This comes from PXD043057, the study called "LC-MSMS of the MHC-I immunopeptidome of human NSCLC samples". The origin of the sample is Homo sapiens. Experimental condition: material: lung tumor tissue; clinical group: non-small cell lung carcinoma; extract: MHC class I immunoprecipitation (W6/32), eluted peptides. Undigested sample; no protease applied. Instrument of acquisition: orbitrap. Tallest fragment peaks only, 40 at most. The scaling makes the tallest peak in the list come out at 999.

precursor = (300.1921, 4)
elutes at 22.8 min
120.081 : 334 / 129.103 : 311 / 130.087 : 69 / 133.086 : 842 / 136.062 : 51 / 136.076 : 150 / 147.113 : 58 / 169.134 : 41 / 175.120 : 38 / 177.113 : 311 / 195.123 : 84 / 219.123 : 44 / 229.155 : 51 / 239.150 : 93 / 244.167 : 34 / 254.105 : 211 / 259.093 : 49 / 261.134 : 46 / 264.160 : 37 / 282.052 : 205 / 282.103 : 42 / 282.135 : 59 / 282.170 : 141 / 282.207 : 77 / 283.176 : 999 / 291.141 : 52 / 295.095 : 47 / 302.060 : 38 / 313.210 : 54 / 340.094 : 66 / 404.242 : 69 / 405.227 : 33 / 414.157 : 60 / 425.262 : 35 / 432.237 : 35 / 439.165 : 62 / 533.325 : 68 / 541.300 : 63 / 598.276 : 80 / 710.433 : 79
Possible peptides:
  FVLKHKVAQK	60%
Neutral mass: 1196.739 Da
Labelled peaks:
120.081 → imm(F)
129.103 → y1-H2O
130.087 → y1-NH3
147.113 → y1
710.433 → y6